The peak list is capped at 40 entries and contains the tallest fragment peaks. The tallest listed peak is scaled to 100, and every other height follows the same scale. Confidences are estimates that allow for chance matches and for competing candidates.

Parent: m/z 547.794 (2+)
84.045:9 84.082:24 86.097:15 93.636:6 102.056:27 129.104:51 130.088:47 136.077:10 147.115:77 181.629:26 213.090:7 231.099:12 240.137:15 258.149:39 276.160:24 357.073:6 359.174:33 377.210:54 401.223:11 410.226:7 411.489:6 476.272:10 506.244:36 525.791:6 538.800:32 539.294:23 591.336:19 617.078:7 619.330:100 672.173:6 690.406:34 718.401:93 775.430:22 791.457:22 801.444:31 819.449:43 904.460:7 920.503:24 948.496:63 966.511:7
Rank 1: RSDFLVTEK (99%)
PTMs: none | Calculated mass: 1093.5768 Da | Matched intensity: 88% | Cleavages seen: 6 of 8 | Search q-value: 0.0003
Peak labels:
* 84.045 = imm. E-H2O
* 84.082 = imm. K-NH3
* 86.097 = imm. L/I
* 102.056 = imm. E
* 129.104 = y1-H2O
* 130.088 = y1-NH3
* 147.115 = y1
* 213.090 = internal TE-H2O
* 231.099 = internal TE
* 258.149 = y2-H2O
* 276.160 = y2
* 359.174 = b3
* 377.210 = y3
* 401.223 = b7-H2O^2
* 410.226 = b7^2
* 506.244 = b4
* 538.800 = p-H2O^2
* 539.294 = p-NH3^2
* 591.336 = a5
* 619.330 = b5
* 690.406 = a6
* 718.401 = b6
* 791.457 = a7
* 801.444 = b7-H2O
* 819.449 = b7
* 920.503 = a8
* 948.496 = b8

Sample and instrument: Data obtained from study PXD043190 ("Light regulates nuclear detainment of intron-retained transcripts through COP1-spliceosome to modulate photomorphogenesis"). Sample source (organism): Arabidopsis thaliana. The proteins underwent trypsin digestion. For these measurements the instrument was Orbitrap Fusion and fragmentation was done by HCD.